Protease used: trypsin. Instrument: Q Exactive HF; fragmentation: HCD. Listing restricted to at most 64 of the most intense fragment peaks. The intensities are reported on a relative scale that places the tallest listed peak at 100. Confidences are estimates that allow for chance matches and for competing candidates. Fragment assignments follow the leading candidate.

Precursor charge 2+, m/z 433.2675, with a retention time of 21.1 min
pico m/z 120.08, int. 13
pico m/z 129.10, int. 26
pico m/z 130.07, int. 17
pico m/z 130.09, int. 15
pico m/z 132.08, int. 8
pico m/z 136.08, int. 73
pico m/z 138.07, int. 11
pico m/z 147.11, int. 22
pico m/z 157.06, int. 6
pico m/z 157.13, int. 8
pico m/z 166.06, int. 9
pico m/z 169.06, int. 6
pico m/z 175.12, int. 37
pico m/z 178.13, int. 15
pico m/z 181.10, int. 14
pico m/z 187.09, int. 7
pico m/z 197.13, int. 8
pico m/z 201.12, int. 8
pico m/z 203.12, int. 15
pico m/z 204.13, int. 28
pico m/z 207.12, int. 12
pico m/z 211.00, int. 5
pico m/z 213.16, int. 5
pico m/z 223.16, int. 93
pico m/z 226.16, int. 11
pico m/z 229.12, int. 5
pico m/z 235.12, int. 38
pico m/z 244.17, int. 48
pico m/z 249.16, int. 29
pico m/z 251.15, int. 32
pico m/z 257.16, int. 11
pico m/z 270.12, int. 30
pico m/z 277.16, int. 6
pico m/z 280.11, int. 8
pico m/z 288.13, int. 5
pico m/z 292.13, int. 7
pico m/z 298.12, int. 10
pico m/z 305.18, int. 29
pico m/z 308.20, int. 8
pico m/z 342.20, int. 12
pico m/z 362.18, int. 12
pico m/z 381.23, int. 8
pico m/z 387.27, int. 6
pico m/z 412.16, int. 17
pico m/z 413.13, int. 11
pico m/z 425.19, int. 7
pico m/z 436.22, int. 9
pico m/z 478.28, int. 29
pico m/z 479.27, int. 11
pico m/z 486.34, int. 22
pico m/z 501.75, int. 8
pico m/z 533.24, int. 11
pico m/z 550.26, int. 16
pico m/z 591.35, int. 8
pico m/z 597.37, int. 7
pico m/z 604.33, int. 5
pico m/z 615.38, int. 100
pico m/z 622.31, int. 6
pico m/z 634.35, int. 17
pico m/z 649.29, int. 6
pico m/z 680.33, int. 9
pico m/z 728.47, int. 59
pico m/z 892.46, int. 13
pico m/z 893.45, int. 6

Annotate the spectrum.
y1 +R (175.12), y3 +VL (387.27), y4 +V (486.34), y5 +E (615.38), y5^2 (308.20), y6 +L (728.47), b2 +HL (251.15), y5-H2O (597.37), b3-H2O (362.18), a2 (223.16), int(LEV) (342.20)

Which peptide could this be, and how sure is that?
- HLEVVLR	0.98

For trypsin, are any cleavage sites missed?
Zero missed sites.

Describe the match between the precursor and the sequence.
theoretical_mz=433.2663; error=+2.7 ppm.

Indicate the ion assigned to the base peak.
For m/z 615.38, the assignment is y5: the last 5 residues (EVVLR), charge 1+.

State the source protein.
Dynein axonemal assembly factor 5 (DNAAF5, Q86Y56), residues 397 to 403.